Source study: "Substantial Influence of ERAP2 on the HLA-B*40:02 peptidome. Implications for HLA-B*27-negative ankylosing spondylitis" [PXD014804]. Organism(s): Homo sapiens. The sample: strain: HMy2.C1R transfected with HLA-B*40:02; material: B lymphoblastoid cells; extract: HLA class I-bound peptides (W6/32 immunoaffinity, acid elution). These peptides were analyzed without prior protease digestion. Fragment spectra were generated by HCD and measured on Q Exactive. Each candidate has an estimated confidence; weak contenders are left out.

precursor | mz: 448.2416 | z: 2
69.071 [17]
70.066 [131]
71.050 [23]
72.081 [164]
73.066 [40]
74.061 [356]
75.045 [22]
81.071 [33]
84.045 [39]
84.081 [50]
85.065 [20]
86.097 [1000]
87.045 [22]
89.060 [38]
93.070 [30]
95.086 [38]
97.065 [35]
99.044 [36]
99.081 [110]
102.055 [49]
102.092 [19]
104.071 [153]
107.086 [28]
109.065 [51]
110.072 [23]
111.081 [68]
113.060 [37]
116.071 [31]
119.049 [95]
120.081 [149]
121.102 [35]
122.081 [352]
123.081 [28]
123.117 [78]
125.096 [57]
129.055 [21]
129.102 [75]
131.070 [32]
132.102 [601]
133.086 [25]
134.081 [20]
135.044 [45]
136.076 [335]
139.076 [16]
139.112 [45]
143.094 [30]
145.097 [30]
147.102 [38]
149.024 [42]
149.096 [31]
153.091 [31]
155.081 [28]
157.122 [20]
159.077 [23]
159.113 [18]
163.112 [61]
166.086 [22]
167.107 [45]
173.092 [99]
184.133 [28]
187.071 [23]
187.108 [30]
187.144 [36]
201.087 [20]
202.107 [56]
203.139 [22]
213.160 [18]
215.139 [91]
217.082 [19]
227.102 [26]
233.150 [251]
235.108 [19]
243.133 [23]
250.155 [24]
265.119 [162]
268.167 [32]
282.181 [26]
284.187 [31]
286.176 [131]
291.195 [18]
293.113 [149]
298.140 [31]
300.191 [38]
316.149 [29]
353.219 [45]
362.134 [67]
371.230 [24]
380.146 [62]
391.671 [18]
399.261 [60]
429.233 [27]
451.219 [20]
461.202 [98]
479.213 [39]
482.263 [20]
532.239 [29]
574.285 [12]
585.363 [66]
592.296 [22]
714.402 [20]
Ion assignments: [(132.102, "y1 +L"), (233.150, "y2 +T"), (293.113, "b2 +YE"), (380.146, "b3 +S"), (479.213, "b4 +V"), (592.296, "b5 +I"), (215.139, "y2-H2O"), (286.176, "y3-H2O"), (399.261, "y4-H2O"), (585.363, "y6-H2O"), (714.402, "y7-H2O"), (362.134, "b3-H2O"), (461.202, "b4-H2O"), (574.285, "b5-H2O"), (265.119, "a2"), (451.219, "a4"), (145.097, "internal AT-CO"), (155.081, "internal AT-H2O"), (159.113, "internal SV-CO"), (173.092, "internal AT"), (187.108, "internal SV"), (213.160, "internal VI"), (217.082, "internal ES"), (282.181, "internal SVI-H2O"), (298.140, "internal ESV-H2O"), (300.191, "internal SVI"), (316.149, "internal ESV"), (371.230, "internal SVIA"), (429.233, "internal ESVI"), (72.081, "V immonium"), (74.061, "T immonium"), (84.045, "E-H2O immonium"), (86.097, "L/I immonium"), (102.055, "E immonium"), (136.076, "Y immonium")]
Assignment: YESVIATL (confident)
Mods: none
Calculated monoisotopic mass: 894.4698 Da
Precursor error: -1.3 ppm
Intensity explained: 59%
From protein: AP-1 complex subunit beta-1 (AP1B1, Q10567)
Position in protein: 425-432
Protein's organism: Homo sapiens
Observed mass: 894.469 Da
Order taken from the database: Y1-E2